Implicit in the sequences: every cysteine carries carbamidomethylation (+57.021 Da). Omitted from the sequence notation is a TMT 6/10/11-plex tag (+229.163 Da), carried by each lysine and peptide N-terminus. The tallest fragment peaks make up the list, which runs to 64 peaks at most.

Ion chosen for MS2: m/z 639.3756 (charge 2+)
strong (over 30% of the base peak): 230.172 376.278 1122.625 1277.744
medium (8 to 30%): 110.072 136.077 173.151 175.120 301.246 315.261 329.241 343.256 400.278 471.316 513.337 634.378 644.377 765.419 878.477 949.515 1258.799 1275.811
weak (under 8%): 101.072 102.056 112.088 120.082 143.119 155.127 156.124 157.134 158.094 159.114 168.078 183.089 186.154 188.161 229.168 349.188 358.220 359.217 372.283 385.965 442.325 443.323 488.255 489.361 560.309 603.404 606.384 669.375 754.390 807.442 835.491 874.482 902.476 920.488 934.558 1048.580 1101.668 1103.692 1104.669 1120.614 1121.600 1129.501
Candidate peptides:
1. VAAYMHK, probability 99%
Mods: only the fixed ones
Molecular formula: C53[13C]8H98N12[15N]2O13S
Calculated monoisotopic mass: 1276.7368 Da
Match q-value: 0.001
Protein match: ABC-type transporter, periplasmic component: HAAT family (livK1, Q0K8G3)
Protein positions: 327-333
Organism: Cupriavidus necator
Measured neutral mass: 1276.737 Da
Residues whose order the peaks leave open: none
Explained peaks:
imm. H 110.072
imm. Y 136.077
whole tag 230.172
a1 301.246
b1 329.241
a2 372.283
y1 376.278
b2 400.278
a3 443.323
b3 471.316
y2 513.337
a4 606.384
b4 634.378
y3 644.377
b5 765.419
y4 807.442
a6 874.482
y5 878.477
b6 902.476
y6 949.515
parent 1277.744

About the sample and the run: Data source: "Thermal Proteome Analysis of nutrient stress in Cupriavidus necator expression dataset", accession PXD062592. Material from Cupriavidus necator H16 was analysed. The proteins underwent trypsin digestion. Measured on Q Exactive. The peak lists were processed by MaxQuant, which moves fragments of known charge to their 1+ m/z.